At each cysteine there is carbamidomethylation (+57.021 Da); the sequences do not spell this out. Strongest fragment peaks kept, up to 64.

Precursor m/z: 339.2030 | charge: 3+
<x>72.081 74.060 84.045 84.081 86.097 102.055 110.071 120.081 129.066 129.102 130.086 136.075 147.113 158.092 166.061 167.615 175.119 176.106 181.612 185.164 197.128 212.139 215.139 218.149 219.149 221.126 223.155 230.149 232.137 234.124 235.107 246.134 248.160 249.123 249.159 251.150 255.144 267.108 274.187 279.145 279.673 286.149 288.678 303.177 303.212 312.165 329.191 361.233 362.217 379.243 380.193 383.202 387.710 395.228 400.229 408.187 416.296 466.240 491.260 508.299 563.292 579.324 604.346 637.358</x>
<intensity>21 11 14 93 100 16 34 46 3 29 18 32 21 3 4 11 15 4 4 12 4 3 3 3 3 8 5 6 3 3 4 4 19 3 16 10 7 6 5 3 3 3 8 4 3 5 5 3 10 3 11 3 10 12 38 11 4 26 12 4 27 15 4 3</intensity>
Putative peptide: KLHEIFTK
P(correct): 99%
Next best: n/a
Monoisotopic mass: 1014.5862 Da
Precursor mass error: +0.9 ppm
Matched intensity: 58%
Bond coverage: 5 of 7
From protein: SLC25A23S (MEDL_18831, A0A8S3RCR9)
Position in protein: 85-92
Observed mass: 1014.587 Da
Order taken from the database: K1-L2, E4-I5
Ion assignments: imm(L/I) = 86.097, imm(K-NH3) = 84.081, imm(F) = 120.081, imm(H) = 110.071, y(1)-H2O = 129.102, y(1) = 147.113, y(2) = 248.160, y(1)-NH3 = 130.086, imm(E) = 102.055, imm(E-H2O) = 84.045, b(4)-NH3 = 491.260, y(3) = 395.228, y(1) 2+ = 74.060, internal LHE = 380.193, y(6) 2+ = 387.710, b(3)-NH3 = 362.217, y(2)-H2O = 230.149, b(4)-NH3 2+ = 246.134, precursor 2+ = 508.299, b(3)-NH3 2+ = 181.612, b(5)-NH3 = 604.346, y(5) = 637.358, b(3)-H2O = 361.233, b(3) = 379.243

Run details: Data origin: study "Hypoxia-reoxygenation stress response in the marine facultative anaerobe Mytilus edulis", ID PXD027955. Taxonomy: Mytilus edulis. Sample conditions: material: digestive gland mitochondria; extract: phosphoprotein enrichment; treatment: hypoxia-reoxygenation (10 min anoxia, 15 min reoxygenation). Digested with trypsin. Recorded on Q Exactive.